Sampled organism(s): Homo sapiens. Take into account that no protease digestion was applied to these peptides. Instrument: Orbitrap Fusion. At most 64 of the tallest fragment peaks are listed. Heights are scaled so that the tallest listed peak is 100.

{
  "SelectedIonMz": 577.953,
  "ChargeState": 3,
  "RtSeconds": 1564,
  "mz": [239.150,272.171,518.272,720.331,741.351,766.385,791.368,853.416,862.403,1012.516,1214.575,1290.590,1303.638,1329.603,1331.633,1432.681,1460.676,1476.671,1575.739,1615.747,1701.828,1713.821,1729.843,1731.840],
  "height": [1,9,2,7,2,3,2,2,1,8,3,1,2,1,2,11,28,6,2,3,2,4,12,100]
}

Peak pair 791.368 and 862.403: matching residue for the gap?
The peaks are 71.035 apart, matching alanine (A) with residue mass 71.037.

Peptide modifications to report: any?
None.

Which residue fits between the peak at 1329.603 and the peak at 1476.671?
It works out to 147.068, which fits phenylalanine (F) (residue mass 147.068).

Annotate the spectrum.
{"239.150": "b2-NH3", "272.171": "y2", "518.272": "b4", "720.331": "b6", "766.385": "y6-NH3", "791.368": "b7", "853.416": "y7-NH3", "862.403": "b8", "1012.516": "y9", "1214.575": "y11", "1303.638": "a12", "1329.603": "y12", "1331.633": "b12", "1432.681": "a13", "1460.676": "b13", "1476.671": "y13", "1615.747": "y14-NH3", "1731.840": "precursor"}

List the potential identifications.
VRFDSDAASPREEPR
Estimated probability: 0.99
Also possible: none close

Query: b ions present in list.
b4, b6, b7, b8, b12 and b13.

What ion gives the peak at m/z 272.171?
That peak, m/z 272.171, is y2: the last 2 residues (PR), charge 1+.

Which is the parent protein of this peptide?
HLA class I histocompatibility antigen, B alpha chain (HLA-B, P01889), residues 58 to 72.

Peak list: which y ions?
y2, y9, y11, y12 and y13.